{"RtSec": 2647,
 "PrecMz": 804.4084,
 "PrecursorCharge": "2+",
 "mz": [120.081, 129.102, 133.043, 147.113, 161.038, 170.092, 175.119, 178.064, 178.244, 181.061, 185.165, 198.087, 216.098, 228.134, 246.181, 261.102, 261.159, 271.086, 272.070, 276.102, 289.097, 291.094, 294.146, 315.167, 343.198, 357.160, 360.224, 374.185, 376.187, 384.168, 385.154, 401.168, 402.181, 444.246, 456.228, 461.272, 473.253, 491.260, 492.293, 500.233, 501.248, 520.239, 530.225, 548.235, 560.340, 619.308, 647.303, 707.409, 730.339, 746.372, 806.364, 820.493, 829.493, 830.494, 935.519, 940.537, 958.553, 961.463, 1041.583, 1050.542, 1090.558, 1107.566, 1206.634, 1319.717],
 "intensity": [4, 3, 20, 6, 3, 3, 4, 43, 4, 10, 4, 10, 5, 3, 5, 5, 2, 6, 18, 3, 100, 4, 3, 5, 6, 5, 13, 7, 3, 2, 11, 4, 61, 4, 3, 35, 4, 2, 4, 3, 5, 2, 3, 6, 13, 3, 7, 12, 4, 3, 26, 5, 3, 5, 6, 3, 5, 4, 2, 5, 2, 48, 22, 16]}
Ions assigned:
  289.097 b2+
  402.181 b3+
  1107.566 y10+
  461.272 y4+
  1206.634 y11+
  133.043 a1+
  272.070 b2-NH3+
  1319.717 y12+
  560.340 y5+
  360.224 y3+
  707.409 y6+
  385.154 b3-NH3+
  198.087 int TN-H2O
  374.185 a3+
  935.519 y8+
  271.086 b2-H2O+
  343.198 y3-NH3+
  147.113 y1+
  315.167 int VTN
  246.181 y2+
  261.102 a2+
  216.098 int TN
  501.248 b4+
  820.493 y7+
  1050.542 y9+
  401.168 int GDDL
  473.253 a4+
  444.246 y4-NH3+
  120.081 imm(F)
  129.102 y1-H2O+
  376.187 int DLF
  261.159 int LF
  384.168 b3-H2O+
Top candidate: C(cam)QLVGDDLFVTNVK, probability 0.99
Calculated mass: 1606.8025 Da; Bonds covered: 12 of 13; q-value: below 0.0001; Protein's organism: Prevotella intermedia; Precursor neutral mass: 1606.802 Da

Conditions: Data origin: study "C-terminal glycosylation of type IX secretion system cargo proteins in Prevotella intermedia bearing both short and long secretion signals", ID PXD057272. Sample from Prevotella intermedia ATCC 25611 = DSM 20706. Conditions of this sample: strain: ATCC 25611; medium: brain-heart infusion and tryptic soy broth with hemin, vitamin K and cysteine; time: 24 h growth. Peptides were produced with trypsin as the protease. The measurements were made on Orbitrap Fusion Lumos.